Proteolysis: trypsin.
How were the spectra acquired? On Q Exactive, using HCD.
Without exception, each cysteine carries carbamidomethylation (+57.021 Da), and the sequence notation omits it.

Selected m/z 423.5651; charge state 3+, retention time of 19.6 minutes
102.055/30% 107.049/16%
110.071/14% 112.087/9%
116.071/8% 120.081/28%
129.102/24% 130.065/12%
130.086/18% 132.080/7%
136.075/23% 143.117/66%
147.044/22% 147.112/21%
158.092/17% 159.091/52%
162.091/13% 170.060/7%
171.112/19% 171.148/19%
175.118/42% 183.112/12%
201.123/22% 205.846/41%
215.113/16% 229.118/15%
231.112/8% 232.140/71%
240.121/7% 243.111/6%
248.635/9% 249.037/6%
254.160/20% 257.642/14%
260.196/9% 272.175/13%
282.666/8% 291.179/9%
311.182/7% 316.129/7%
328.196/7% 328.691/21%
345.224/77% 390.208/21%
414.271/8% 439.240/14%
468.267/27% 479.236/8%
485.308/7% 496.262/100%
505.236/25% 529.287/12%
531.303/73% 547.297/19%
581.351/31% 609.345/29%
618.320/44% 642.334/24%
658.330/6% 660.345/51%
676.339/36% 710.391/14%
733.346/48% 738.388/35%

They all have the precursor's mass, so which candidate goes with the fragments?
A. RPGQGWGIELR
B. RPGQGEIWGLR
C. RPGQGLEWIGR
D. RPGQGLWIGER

Candidate C. Counting the matched b and y ions gives 6 for A, 9 for B, 12 for C and 8 for D.

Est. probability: 99%
Interpreted peaks: 496.262 -> b5, 345.224 -> y3, 531.303 -> y4, 232.140 -> y2, 143.117 -> internal GL-CO, 159.091 -> imm W, 660.345 -> y5, 175.118 -> y1, 738.388 -> b7, 581.351 -> a6, 102.055 -> imm E, 609.345 -> b6, 468.267 -> a5, 642.334 -> y5-H2O, 254.160 -> b2, 171.112 -> internal GL, 158.092 -> y1-NH3, 215.113 -> y2-NH3, 710.391 -> a7, 439.240 -> b4, 257.642 -> y4-NH3^2+, 248.635 -> b5^2+, 112.087 -> imm R-NH3, 479.236 -> b5-NH3, 316.129 -> internal EW, 311.182 -> b3, 240.121 -> b5-NH3^2+, 328.196 -> y3-NH3